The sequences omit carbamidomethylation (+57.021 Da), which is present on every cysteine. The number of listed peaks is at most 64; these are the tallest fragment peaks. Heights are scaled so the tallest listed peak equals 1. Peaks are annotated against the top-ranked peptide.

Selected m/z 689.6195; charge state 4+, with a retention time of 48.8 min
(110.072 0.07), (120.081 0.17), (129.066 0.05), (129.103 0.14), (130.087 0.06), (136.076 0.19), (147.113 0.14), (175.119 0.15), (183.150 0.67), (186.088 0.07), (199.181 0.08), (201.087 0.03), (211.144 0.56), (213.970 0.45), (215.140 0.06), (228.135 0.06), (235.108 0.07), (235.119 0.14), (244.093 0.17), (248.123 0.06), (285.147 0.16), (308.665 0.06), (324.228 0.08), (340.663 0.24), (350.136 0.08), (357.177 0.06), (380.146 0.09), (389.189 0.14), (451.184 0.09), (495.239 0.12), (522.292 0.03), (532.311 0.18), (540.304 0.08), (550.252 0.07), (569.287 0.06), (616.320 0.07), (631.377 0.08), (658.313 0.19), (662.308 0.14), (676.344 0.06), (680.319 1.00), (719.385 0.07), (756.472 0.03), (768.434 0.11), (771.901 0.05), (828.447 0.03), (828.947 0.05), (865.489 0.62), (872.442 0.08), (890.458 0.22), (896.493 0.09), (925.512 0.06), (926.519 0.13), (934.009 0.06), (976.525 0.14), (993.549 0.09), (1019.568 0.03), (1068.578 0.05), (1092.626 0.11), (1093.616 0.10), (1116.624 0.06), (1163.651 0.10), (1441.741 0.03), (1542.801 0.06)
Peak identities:
147.113	y1
532.311	y6
631.377	y7
768.434	y8
865.489	y9
993.549	y10
1092.626	y11
1163.651	y12
1441.741	y14
1542.801	y15
771.901	y15^2
828.447	y16^2
235.119	b2
495.239	b4
248.123	b4^2
680.319	b6
340.663	b6^2
389.189	b7^2
890.458	b8
129.103	y1-H2O
130.087	y1-NH3
976.525	y10-NH3
616.320	b6-CH4SO
662.308	b6-H2O
872.442	b8-H2O
129.066	internal GA
183.150	internal PL-CO
186.088	internal GQ
211.144	internal PL
215.140	internal IT
228.135	internal VQ
235.108	internal YA
324.228	internal LPL
350.136	internal DYA
380.146	internal TDY
451.184	internal TDYA
540.304	internal PLITD
110.072	Imm-H
136.076	Imm-Y
828.947	y16^2 isotope
First choice: HPLM(+15.99)GQPLPLITDYAVQPHVGTGAVK, firm, 99%
Modified residues: oxidation on M4 | Formula: C125H199N33O35S | Calculated monoisotopic mass: 2754.4527 Da | Error: -1.4 ppm | Explained intensity: 73% | Cleavages seen: 16 of 25 | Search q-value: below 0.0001 | Precursor neutral mass: 2754.449 Da

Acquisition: Sample conditions: material: SDS-PAGE gel band of immunoprecipitate; treatment: immunoprecipitation with monoclonal antibody; extract: antibody pull-down, in-gel digest. Protease used: trypsin. The experiment used HCD for fragmentation.